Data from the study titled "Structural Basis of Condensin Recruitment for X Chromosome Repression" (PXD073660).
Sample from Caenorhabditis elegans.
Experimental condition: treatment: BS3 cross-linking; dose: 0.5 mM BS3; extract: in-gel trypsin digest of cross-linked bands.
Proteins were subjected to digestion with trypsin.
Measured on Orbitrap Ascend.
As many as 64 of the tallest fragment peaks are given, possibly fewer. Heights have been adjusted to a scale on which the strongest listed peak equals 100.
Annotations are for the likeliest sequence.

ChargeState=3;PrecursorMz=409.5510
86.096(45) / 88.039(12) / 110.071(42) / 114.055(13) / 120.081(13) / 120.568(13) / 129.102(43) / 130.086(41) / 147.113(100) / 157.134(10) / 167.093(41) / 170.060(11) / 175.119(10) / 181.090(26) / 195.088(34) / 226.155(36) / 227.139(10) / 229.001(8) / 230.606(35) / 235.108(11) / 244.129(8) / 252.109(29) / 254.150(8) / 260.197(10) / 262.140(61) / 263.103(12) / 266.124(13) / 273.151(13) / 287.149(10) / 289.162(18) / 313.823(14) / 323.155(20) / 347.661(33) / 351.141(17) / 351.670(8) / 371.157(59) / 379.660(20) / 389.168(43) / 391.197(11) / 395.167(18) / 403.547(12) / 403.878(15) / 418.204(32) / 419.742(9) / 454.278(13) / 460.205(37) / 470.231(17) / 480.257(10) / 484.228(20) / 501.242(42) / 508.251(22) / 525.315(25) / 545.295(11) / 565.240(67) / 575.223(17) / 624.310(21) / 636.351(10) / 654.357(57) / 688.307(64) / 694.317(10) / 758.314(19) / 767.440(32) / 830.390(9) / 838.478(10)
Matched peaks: y1 = 147.113, y2 = 260.197, y3 = 454.278, y4 = 525.315, y5 = 654.357, y6 = 767.440, y7 = 838.478, y7 2+ = 419.742, y9 2+ = 545.295, b2 = 252.109, b3 = 389.168, b3 2+ = 195.088, b4 = 460.205, b4 2+ = 230.606, b5 2+ = 287.149, b6 2+ = 351.670, b8 2+ = 484.228, y1-H2O = 129.102, y1-NH3 = 130.086, y5-H2O = 636.351, b3-H2O = 371.157, prec-H2O 3+ = 403.547, prec-NH3 3+ = 403.878, int. AH[Carbamidomethyl] = 266.124, int. EAH[Carbamidomethyl] = 395.167, int. LEAH[Carbamidomethyl] = 508.251, immonium L/I = 86.096, immonium H = 110.071
Sequence: HNHALEAH[Carbamidomethyl]LK (75%); alternatively something unlisted (25%)
Measured neutral mass: 1225.631 Da